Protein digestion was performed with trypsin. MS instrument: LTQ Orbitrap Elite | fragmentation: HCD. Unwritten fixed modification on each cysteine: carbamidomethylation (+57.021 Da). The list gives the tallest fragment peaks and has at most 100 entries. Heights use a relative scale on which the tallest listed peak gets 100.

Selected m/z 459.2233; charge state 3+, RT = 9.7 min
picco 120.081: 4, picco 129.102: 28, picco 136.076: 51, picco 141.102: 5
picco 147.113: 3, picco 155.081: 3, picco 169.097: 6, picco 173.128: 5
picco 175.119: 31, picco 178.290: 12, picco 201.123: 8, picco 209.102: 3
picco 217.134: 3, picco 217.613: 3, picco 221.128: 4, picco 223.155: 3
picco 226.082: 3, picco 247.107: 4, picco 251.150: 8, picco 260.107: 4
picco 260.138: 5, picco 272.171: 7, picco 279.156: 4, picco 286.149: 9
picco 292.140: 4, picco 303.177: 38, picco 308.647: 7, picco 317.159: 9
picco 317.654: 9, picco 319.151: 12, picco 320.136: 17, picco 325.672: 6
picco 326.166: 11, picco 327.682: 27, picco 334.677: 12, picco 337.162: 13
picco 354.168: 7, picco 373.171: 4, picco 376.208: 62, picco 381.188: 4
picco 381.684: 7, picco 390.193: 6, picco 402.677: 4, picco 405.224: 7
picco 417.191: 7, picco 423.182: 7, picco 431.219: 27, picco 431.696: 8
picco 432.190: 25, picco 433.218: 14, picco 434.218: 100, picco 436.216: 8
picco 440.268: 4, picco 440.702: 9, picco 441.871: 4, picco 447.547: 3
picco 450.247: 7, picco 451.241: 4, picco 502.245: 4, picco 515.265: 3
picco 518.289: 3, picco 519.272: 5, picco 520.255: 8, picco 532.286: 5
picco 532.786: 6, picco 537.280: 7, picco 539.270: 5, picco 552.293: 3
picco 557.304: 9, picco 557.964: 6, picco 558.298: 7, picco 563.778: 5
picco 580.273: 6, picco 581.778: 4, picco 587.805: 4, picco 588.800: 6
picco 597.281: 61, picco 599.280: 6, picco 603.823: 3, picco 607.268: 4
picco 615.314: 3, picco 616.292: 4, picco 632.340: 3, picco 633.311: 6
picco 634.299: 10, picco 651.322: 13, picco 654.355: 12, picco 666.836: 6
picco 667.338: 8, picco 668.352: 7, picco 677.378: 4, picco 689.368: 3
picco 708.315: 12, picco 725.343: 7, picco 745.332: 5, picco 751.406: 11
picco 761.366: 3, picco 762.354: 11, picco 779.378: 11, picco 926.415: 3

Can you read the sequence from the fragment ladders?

The neutral mass is 1374.648 Da for the 3+ precursor at m/z 459.2233.

The y series is read from the C-terminus and starts from water plus a proton (19.018):
y1 175.119: +156.101 = R
y2 303.177: +128.058 = Q
y3 434.218: +131.041 = M
y4 597.281: +163.063 = Y
y5 725.343: +128.062 = Q
y7 926.415: +201.072 = a gap that may be N + S (this step gives no order)
The whole peptide (MH+) lies 449.24 above the last y ion, matching unidentified residues

b ladder, read from the N-terminal end, beginning with a proton (1.007):
b? 337.162: +336.155 = unidentified residues
b? 450.247: +113.085 = L/I
b? 537.280: +87.033 = S
b? 651.322: +114.042 = N
b? 779.378: +128.056 = Q

So far the sequence reads [gap 336.155]LSNQYMQR, with masses in place of the unread parts. I and L are not distinguished.

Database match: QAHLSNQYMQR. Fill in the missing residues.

The gap of 336.155 is QAH, calculated 336.155.
Peptide mass: 1374.646 Da (calculated).

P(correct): 99%
Peaks accounted for: [(434.22, "y3"), (597.28, "y4"), (136.08, "immonium Y"), (303.18, "y2"), (175.12, "y1"), (320.14, "b3-NH3"), (433.22, "b4-NH3"), (651.32, "b6"), (337.16, "b3"), (708.32, "y5-NH3"), (319.15, "b3-H2O"), (779.38, "b7"), (762.35, "b7-NH3"), (326.17, "b6^2"), (634.30, "b6-NH3"), (317.65, "b6-NH3^2"), (317.16, "b6-H2O^2"), (286.15, "y2-NH3"), (520.26, "y8^2"), (201.12, "int(LS)"), (251.15, "int(HL)"), (537.28, "b5"), (417.19, "y3-NH3"), (381.68, "b7-NH3^2"), (450.25, "b4"), (725.34, "y5"), (633.31, "b6-H2O"), (580.27, "y9-NH3^2"), (390.19, "b7^2"), (260.14, "b5-H2O^2"), (173.13, "int(LS-CO)"), (519.27, "b5-H2O"), (381.19, "b7-H2O^2"), (260.11, "int(MQ)"), (217.61, "y3^2"), (761.37, "b7-H2O"), (209.10, "y3-NH3^2"), (926.42, "y7"), (223.16, "int(HL-CO)")]